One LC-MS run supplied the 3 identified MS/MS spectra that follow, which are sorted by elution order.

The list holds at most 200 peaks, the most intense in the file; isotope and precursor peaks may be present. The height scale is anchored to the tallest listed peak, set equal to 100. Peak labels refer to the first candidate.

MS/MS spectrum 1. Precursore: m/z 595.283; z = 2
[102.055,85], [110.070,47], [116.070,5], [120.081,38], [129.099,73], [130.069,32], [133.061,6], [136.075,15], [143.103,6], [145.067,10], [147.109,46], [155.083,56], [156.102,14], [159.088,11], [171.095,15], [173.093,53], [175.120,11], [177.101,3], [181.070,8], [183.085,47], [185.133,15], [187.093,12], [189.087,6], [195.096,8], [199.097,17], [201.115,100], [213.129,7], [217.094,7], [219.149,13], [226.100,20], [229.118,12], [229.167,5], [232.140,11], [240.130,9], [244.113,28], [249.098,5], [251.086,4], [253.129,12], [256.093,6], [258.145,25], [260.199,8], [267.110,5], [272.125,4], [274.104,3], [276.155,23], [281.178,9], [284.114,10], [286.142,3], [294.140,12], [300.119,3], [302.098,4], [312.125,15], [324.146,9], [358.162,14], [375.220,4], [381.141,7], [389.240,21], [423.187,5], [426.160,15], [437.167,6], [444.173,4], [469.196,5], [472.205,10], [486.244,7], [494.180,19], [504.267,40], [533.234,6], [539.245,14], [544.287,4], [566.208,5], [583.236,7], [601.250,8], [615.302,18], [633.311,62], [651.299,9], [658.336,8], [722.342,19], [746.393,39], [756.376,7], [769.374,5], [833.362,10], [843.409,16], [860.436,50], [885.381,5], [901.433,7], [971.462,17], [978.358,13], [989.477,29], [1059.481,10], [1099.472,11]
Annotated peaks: 102.055 -> a(1) | 173.093 -> a(2) | 258.145 -> y(2)-H2O | 276.155 -> y(2) | 358.162 -> internal-LED | 389.240 -> y(3) | 426.160 -> b(4)-H2O | 444.173 -> b(4) | 472.205 -> internal-NLED | 504.267 -> y(4) | 539.245 -> b(5)-H2O | 615.302 -> y(5)-H2O | 633.311 -> y(5) | 746.393 -> y(6) | 843.409 -> y(7)-NH3 | 860.436 -> y(7) | 971.462 -> y(8)-H2O | 989.477 -> y(8)
Candidate: EAENLEDIEK, probability 0.99
Modifications: none | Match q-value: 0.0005

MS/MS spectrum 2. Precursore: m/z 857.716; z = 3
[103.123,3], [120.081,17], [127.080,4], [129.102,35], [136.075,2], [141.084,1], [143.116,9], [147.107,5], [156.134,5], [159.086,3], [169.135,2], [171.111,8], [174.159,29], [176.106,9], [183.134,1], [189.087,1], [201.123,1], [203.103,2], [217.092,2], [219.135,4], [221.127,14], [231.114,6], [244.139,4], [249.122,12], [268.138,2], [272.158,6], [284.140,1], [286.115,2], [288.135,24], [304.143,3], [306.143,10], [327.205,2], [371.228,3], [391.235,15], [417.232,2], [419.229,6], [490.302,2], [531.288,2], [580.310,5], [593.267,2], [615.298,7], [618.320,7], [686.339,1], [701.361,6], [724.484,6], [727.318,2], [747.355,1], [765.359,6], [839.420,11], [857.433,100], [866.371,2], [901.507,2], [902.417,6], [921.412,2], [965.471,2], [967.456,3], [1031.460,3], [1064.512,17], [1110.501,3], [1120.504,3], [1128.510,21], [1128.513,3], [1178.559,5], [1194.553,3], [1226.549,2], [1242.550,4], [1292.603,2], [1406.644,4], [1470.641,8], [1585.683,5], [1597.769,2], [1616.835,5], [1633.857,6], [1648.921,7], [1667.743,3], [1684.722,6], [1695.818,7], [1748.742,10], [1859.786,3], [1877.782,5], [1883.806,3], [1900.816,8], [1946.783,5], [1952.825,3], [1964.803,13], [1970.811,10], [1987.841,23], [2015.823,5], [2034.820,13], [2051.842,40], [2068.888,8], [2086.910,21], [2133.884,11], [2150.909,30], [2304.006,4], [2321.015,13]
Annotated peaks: 120.081 -> imm. F | 136.075 -> imm. Y | 221.127 -> a(2) | 231.114 -> b(2)-H2O | 249.122 -> b(2) | 288.135 -> b(3)-H2O | 306.143 -> b(3) | 371.228 -> internal-TGIV | 391.235 -> a(4) | 419.229 -> b(4) | 531.288 -> y(4) | 618.320 -> y(5) | 701.361 -> y(6)-CH4SO | 727.318 -> y(12)-NH3++ | 747.355 -> y(6)-H2O | 765.359 -> y(6) | 902.417 -> y(7) | 967.456 -> y(8)-CH4SO | 1031.460 -> y(8) | 1064.512 -> y(9)-CH4SO | 1110.501 -> y(9)-H2O | 1128.510 -> y(9) | 1178.559 -> y(10)-CH4SO | 1242.550 -> y(10) | 1292.603 -> y(11)-CH4SO | 1406.644 -> y(12)-CH4SO | 1470.641 -> y(12) | 1585.683 -> y(13) | 1667.743 -> b(15) | 1748.742 -> y(14) | 1859.786 -> y(15)-H2O | 1877.782 -> y(15) | 1900.816 -> y(16)-CH4SO | 1946.783 -> y(16)-H2O | 1964.803 -> y(16) | 1987.841 -> y(17)-CH4SO | 2034.820 -> y(17)-NH3 | 2051.842 -> y(17) | 2086.910 -> y(18)-CH4SO | 2133.884 -> y(18)-NH3 | 2150.909 -> y(18) | 2304.006 -> y(20)-NH3 | 2321.015 -> y(20)
Candidate: FTGIVSSEYDNNNPEHM[+15.9949]SNLER isolated at M+2, probability 0.99
Modifications: oxidation on M17 | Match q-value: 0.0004

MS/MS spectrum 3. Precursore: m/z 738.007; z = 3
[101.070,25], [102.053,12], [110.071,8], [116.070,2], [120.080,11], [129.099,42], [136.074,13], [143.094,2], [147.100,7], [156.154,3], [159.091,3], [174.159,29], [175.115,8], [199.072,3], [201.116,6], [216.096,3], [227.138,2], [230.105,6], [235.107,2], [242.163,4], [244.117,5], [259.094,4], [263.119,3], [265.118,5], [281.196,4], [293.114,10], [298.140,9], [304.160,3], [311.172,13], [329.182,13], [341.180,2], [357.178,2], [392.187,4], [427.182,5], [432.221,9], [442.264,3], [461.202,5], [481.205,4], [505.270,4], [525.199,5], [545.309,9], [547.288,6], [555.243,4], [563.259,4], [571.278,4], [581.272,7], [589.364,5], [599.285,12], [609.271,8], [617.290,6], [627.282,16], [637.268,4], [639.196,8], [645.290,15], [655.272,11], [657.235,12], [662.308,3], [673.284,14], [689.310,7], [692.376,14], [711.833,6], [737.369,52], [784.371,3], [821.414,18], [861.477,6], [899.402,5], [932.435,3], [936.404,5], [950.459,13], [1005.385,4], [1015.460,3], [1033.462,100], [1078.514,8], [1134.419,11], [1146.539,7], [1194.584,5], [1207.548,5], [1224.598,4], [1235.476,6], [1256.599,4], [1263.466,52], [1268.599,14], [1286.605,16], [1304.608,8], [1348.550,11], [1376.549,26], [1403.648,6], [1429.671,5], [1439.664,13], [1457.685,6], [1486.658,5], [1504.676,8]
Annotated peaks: 101.070 -> imm. Q | 120.080 -> imm. F | 136.074 -> imm. Y | 265.118 -> a(2) | 293.114 -> b(2) | 304.160 -> y(2) | 392.187 -> b(3) | 432.221 -> y(3) | 545.309 -> y(4) | 689.310 -> b(6)-H2O | 692.376 -> y(5) | 821.414 -> y(6) | 932.435 -> y(7)-H2O | 950.459 -> y(7) | 1015.460 -> y(17)-H2O++ | 1078.514 -> y(8) | 1207.548 -> y(9) | 1486.658 -> y(12)-H2O | 1504.676 -> y(12)
Candidate: YEVESVPAEEQEEFIQER isolated at M+1, probability 0.99
Modifications: none | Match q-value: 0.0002

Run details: Cleavage enzyme: trypsin.